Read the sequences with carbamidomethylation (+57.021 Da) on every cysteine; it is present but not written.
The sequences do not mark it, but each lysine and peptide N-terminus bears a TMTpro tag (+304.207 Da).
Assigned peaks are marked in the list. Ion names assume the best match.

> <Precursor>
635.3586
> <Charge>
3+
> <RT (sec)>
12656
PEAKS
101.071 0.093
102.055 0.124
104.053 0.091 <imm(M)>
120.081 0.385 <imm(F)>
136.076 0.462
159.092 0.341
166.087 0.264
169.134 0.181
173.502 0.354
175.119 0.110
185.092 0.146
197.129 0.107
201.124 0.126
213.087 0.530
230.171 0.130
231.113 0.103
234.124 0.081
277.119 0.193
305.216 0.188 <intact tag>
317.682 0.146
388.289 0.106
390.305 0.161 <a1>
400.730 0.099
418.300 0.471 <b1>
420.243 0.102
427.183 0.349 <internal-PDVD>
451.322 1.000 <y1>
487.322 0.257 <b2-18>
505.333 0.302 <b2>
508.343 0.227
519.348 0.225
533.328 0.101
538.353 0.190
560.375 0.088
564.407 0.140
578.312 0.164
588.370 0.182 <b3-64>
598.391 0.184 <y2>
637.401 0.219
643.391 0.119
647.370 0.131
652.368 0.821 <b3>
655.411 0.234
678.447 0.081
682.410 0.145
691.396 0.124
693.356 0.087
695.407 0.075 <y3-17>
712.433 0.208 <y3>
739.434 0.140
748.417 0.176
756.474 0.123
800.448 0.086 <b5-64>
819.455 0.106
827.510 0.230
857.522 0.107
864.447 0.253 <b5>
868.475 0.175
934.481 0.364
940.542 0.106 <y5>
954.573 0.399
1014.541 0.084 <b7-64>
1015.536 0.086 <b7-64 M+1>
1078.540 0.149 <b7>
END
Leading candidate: ISM(ox)PDVDLNFK at M+1
Chance of being right: 0.85
Modified residues: oxidation on M3 | Formula: C73[13C]14H141N15[15N]4O25S | Theoretical neutral mass: 1902.0418 Da | Precursor neutral mass: 1903.054 Da (M+1 peak)

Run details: Sampled organism(s): Mus musculus. Proteolysis was carried out with trypsin. For these measurements the instrument was Orbitrap Fusion and fragmentation was done by HCD.